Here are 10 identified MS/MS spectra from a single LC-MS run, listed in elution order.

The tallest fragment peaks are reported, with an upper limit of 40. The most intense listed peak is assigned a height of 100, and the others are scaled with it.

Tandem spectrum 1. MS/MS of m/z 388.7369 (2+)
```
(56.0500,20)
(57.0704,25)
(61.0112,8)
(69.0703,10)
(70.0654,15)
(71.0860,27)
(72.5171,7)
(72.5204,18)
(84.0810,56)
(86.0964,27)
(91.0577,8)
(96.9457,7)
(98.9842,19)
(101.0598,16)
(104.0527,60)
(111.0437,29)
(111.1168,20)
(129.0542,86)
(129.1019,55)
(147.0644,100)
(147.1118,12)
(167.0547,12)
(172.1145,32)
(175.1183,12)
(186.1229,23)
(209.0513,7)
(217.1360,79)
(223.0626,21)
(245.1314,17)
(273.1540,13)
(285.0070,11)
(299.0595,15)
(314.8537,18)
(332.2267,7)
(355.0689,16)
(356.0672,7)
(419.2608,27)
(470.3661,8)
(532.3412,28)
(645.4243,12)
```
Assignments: 84.0810 [immonium K-NH3]; 86.0964 [immonium L/I]; 104.0527 [immonium M]; 129.1019 [y1-H2O]; 147.1118 [y1]; 217.1360 [a2]; 245.1314 [b2]; 273.1540 [internal SGK]; 332.2267 [y3]; 419.2608 [y4]; 532.3412 [y5]; 645.4243 [y6]
Interpretation: MLLSGKK, confident, 99%

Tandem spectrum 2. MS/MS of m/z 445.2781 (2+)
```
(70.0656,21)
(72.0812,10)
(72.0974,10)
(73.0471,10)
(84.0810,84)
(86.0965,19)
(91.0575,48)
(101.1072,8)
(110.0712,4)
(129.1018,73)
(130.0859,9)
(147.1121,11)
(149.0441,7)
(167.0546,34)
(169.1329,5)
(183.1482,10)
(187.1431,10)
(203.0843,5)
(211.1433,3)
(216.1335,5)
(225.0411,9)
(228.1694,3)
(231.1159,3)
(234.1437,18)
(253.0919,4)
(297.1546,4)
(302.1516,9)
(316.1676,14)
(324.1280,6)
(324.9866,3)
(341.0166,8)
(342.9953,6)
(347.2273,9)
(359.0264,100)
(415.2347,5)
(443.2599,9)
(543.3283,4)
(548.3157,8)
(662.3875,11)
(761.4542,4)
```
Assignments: 72.0812 [immonium V]; 84.0810 [immonium K-NH3]; 86.0965 [immonium L/I]; 101.1072 [a1]; 129.1018 [y1-H2O]; 130.0859 [y1-NH3]; 147.1121 [y1]; 211.1433 [b2-NH3]; 216.1335 [y2-H2O]; 228.1694 [b2]; 234.1437 [y2]; 347.2273 [y3]; 543.3283 [b5]; 662.3875 [y6]; 761.4542 [y7]
Interpretation: KVMAIISK, confident, 99%

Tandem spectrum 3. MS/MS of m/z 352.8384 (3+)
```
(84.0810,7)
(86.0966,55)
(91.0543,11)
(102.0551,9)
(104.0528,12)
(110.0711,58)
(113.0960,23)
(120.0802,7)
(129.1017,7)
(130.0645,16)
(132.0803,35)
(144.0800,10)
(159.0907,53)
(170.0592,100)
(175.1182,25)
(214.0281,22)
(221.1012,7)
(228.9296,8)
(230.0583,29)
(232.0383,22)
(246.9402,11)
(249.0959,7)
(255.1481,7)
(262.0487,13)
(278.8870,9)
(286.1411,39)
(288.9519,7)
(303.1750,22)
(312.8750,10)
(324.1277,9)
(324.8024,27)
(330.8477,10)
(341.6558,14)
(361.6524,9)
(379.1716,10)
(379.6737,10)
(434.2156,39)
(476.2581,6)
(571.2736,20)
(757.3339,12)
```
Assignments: 86.0966 [immonium L/I]; 102.0551 [immonium E]; 104.0528 [immonium M]; 110.0711 [immonium H]; 159.0907 [immonium W]; 175.1182 [y1]; 286.1411 [y4^2]; 303.1750 [y2]; 324.1277 [internal GEH]; 341.6558 [y5-H2O^2]; 379.1716 [y6^2]; 434.2156 [y3]; 571.2736 [y4]; 757.3339 [y6]
Interpretation: WLGEHMQR, confident, 99%

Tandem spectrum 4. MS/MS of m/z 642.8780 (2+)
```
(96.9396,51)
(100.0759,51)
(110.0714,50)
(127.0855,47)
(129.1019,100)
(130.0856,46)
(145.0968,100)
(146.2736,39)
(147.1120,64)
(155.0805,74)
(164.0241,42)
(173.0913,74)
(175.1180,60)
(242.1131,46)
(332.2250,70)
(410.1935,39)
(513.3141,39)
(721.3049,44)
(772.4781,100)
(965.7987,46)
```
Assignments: 129.1019 [y1-H2O]; 130.0856 [y1-NH3]; 145.0968 [a2]; 147.1120 [y1]; 155.0805 [b2-H2O]; 173.0913 [b2]; 242.1131 [b3-H2O]; 332.2250 [y3]; 513.3141 [y10^2]; 772.4781 [y7]
Interpretation: ATSGPVDVLIGKK, fairly confident, 90%

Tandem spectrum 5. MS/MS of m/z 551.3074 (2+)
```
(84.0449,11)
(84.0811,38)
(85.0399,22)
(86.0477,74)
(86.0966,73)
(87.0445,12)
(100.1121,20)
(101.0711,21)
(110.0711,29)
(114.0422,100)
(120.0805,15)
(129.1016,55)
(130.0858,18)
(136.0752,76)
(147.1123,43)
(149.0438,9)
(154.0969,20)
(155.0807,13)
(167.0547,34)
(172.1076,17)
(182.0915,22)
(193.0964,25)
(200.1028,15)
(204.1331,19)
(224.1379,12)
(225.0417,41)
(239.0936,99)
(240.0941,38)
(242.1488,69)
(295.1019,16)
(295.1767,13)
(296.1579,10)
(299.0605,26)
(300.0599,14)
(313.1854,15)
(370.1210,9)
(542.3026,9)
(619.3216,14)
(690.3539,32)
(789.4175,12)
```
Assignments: 84.0449 [immonium Q-NH3]; 84.0811 [immonium K-NH3]; 86.0966 [immonium L/I]; 101.0711 [a1]; 129.1016 [y1-H2O]; 130.0858 [y1-NH3]; 147.1123 [y1]; 172.1076 [a2]; 182.0915 [b2-H2O]; 200.1028 [b2]; 204.1331 [y2]; 295.1767 [b3-H2O]; 296.1579 [b3-NH3]; 313.1854 [b3]; 542.3026 [p-H2O^2]; 619.3216 [y6]; 690.3539 [y7]; 789.4175 [y8]
Interpretation: QALVAMGNLGK, confident, 99%

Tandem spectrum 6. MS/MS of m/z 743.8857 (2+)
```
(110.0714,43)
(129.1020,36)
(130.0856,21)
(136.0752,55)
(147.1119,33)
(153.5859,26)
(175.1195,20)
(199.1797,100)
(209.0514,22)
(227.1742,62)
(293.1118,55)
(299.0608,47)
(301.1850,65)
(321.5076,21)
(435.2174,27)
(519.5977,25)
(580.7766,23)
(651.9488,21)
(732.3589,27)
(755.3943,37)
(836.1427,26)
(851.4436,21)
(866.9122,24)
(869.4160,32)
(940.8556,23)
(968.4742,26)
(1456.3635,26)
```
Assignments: 110.0714 [immonium H]; 129.1020 [y1-H2O]; 130.0856 [y1-NH3]; 136.0752 [immonium Y]; 147.1119 [y1]; 199.1797 [a2]; 227.1742 [b2]; 293.1118 [internal YE]; 301.1850 [y3]; 435.2174 [y8^2]; 732.3589 [y7]; 755.3943 [b6]; 869.4160 [y8]; 968.4742 [y9]
Interpretation: LIYEVHMVNSPGK, fairly confident, 90%

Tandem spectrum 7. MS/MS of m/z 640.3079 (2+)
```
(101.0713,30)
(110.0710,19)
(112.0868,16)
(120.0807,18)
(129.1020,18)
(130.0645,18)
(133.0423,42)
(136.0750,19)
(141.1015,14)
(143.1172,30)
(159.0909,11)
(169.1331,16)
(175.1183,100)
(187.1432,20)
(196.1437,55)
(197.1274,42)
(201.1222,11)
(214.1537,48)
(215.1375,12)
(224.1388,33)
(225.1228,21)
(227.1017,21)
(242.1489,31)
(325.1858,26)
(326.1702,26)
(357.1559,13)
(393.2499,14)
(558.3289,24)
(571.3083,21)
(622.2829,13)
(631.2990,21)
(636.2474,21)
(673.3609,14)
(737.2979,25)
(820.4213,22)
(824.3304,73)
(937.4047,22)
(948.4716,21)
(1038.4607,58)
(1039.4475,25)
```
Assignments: 101.0713 [a1]; 112.0868 [immonium R-NH3]; 133.0423 [immonium C(cam)]; 159.0909 [immonium W]; 175.1183 [y1]; 187.1432 [internal LT-CO]; 197.1274 [internal LT-H2O]; 201.1222 [internal LS]; 214.1537 [a2]; 215.1375 [internal LT]; 224.1388 [b2-H2O]; 225.1228 [b2-NH3]; 242.1489 [b2]; 325.1858 [b3-H2O]; 326.1702 [b3-NH3]; 631.2990 [p-H2O^2]; 636.2474 [y4]; 737.2979 [y5]; 824.3304 [y6]; 937.4047 [y7]; 1038.4607 [y8]
Interpretation: QLTLSTWC[+57.0215]DR, confident, 99%

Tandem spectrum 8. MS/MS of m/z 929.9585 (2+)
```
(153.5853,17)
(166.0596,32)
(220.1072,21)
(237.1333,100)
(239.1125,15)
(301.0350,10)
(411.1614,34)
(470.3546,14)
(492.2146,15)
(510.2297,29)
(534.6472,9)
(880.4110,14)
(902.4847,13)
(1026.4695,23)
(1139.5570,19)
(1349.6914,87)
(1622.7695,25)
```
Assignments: 237.1333 [b2]; 239.1125 [internal HT]; 411.1614 [internal HTGD]; 492.2146 [b5-H2O]; 510.2297 [b5]; 880.4110 [y16^2]; 1026.4695 [y9]; 1139.5570 [y10]; 1349.6914 [y12]; 1622.7695 [y15]
Interpretation: VHTGDPLIFGSTAEQMR, fairly confident, 90%

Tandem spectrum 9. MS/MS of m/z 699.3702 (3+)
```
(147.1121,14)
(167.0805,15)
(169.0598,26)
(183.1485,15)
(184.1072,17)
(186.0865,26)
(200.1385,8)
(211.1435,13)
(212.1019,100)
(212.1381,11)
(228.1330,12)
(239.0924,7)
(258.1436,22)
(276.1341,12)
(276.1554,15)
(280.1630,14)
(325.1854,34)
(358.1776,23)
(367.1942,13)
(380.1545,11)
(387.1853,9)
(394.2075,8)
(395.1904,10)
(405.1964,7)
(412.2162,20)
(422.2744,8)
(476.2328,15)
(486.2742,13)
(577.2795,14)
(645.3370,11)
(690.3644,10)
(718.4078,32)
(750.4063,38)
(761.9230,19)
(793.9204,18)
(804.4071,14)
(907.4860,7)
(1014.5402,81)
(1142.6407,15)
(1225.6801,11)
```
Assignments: 147.1121 [y1]; 169.0598 [b2-NH3]; 183.1485 [internal PL-CO]; 184.1072 [internal NP-CO]; 186.0865 [b2]; 200.1385 [internal NL-CO]; 211.1435 [internal PL]; 212.1019 [internal NP]; 228.1330 [internal NL]; 258.1436 [y2-H2O]; 276.1341 [internal M[+15.9949]K]; 276.1554 [y2]; 325.1854 [internal PNL]; 358.1776 [internal PLM[+15.9949]]; 380.1545 [b4-NH3]; 387.1853 [y3-H2O]; 405.1964 [y3]; 412.2162 [internal PNLS]; 476.2328 [y4]; 486.2742 [internal PLM[+15.9949]K]; 577.2795 [y5]; 645.3370 [y11^2]; 690.3644 [y6]; 718.4078 [y13-CH4SO^2]; 750.4063 [y13^2]; 761.9230 [y14-CH4SO^2]; 793.9204 [y14^2]; 804.4071 [y7]; 907.4860 [y16^2]; 1014.5402 [y9]; 1142.6407 [y10]; 1225.6801 [y11-CH4SO]
Interpretation: ANPNLSPLM[+15.9949]KPLNLTAEEK, confident, 99%

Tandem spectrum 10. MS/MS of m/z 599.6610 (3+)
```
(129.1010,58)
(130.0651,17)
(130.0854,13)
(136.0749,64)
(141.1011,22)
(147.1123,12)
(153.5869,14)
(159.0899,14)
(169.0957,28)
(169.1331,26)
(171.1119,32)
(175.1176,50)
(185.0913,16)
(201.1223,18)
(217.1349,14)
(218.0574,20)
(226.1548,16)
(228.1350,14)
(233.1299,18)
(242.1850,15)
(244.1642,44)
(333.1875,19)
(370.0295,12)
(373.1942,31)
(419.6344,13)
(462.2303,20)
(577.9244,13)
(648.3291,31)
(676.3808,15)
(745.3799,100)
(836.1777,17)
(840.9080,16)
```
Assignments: 171.1119 [b2]; 175.1176 [y1]; 242.1850 [a3]; 333.1875 [y3]; 373.1942 [y7^2]; 462.2303 [y4]; 648.3291 [y6]; 745.3799 [y7]
Interpretation: VAVVTDLSPAVPSVEASR, fairly confident, 90%

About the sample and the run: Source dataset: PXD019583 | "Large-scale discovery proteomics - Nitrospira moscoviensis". In terms of species, the sample is from Nitrospira moscoviensis. Conditions of this sample: run type: fraction series; strain: M-1; genome: NZ_CP011801.1; material: cells; medium: NOB mineral salts medium with nitrite; setting: membrane bioreactor, steady state; extract: soluble protein fraction, high pH reversed-phase fractionated; fraction: high pH fraction 5. Digested with trypsin. Data acquired on Q Exactive.